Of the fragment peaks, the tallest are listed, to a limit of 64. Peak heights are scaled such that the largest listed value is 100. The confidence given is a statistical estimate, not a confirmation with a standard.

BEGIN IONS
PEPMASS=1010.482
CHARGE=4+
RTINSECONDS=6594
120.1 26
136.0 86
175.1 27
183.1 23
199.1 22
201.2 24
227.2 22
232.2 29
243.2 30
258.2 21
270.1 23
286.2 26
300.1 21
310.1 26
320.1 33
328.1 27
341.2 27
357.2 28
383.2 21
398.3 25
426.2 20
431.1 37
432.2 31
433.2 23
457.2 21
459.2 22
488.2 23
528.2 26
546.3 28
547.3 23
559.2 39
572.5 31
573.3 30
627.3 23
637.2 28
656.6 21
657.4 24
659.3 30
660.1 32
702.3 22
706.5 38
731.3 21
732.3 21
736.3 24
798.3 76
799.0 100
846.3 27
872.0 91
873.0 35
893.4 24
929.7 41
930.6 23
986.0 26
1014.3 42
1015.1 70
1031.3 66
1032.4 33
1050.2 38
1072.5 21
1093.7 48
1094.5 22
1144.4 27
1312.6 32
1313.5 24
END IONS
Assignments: 120.1: immonium F | 136.0: immonium Y | 175.1: y1 | 232.2: y2 | 300.1: b3 | 328.1: y3-NH3 | 431.1: b4 | 432.2: y4 | 528.2: y5-H2O | 546.3: y5 | 559.2: b5 | 637.2: b12(2+) | 659.3: y6 | 660.1: b6 | 706.5: y13(2+) | 731.3: b7 | 798.3: y15(2+) | 846.3: b8 | 872.0: y16(2+) | 893.4: y8 | 929.7: y17(2+) | 986.0: y18(2+) | 1014.3: y19(2+) or b10-NH3 | 1031.3: b10 | 1032.4: b10 iso1 | 1050.2: y20(2+) | 1093.7: y21(2+) | 1144.4: b11 | 1312.6: y12 | 1313.5: y12 iso1
Proposed peptide: APMMQTADGQIEESYSISAGLDFPSVGPQHAYLNSIGR via the M+1 peak
Probability: 90%
Chemical formula: C175H269N47O59S2

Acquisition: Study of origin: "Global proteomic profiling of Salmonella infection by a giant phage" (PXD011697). Biological source: Salmonella phage SPN3US. The sample: material: cells; medium: M9CA medium with glucose. Proteins were subjected to digestion with trypsin. The experiment used Orbitrap Fusion Lumos as its mass spectrometer. Expect fragment mass errors of up to 0.5 m/z.